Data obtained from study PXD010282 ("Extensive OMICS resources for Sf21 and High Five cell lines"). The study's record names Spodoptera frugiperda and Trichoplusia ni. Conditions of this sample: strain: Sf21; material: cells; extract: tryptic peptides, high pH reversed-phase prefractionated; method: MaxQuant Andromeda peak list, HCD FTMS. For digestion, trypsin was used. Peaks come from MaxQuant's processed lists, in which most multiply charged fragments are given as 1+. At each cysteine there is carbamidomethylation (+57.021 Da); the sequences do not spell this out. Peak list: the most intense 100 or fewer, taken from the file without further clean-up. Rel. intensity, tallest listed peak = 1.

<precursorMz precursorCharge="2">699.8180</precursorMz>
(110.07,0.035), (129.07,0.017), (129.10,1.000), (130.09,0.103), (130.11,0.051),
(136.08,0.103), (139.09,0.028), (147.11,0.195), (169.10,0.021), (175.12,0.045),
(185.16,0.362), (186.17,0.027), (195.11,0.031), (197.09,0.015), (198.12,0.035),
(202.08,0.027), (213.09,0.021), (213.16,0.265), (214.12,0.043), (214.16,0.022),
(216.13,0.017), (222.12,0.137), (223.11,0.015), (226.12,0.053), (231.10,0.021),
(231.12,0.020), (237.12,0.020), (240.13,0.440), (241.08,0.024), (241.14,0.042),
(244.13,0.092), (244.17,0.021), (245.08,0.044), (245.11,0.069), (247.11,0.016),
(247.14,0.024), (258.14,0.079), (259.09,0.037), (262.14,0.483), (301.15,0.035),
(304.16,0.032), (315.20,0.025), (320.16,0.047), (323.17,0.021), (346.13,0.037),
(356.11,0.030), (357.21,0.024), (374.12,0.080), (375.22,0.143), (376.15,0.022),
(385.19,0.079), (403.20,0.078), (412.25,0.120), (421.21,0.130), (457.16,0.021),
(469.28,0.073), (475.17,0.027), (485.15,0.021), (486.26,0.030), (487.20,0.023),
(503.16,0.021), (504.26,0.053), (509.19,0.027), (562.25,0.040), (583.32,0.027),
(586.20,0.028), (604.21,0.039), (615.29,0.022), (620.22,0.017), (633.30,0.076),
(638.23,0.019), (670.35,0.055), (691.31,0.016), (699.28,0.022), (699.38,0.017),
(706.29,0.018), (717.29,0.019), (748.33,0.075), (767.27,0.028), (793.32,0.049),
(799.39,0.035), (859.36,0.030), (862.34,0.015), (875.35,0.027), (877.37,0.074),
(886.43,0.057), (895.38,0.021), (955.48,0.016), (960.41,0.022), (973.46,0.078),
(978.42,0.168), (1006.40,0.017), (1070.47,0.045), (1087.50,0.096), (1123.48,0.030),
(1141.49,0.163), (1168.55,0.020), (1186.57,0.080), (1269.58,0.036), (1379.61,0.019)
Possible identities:
1. EKYTEDEELN[Deamidated]K | almost certain, 99%
PTMs: deamidation on N10
Chemical formula: C59H91N13O26
Error: +1.2 ppm
Explained intensity: 59%
Neutral mass: 1397.621 Da
Order taken from the database: none
Interpreted peaks: y1-H2O 129.10 | y1-NH3 130.09 | y1-H2O iso1 130.11 | Y immonium 136.08 | y1 147.11 | b2-H2O 240.13 | b2-H2O iso1 241.14 | y2-H2O 244.13 | y2-NH3 245.11 | b2 258.14 | y2 262.14 | internal TED 346.13 | internal EDE-H2O 356.11 | y3-H2O 357.21 | internal EDE 374.12 | y3 375.22 | b3-H2O 403.20 | b3 421.21 | internal TEDE 475.17 | y4-H2O 486.26 | internal DEEL 487.20 | internal EDEE 503.16 | y4 504.26 | internal YTED 509.19 | y9-H2O^2 562.25 | y5-H2O 615.29 | y5 633.30 | y6 748.33 | y7-H2O 859.36 | y7 877.37 | y8-H2O 960.41 | y8 978.42 | b8-H2O 1006.40 | y9-H2O 1123.48 | y9 1141.49 | y10 1269.58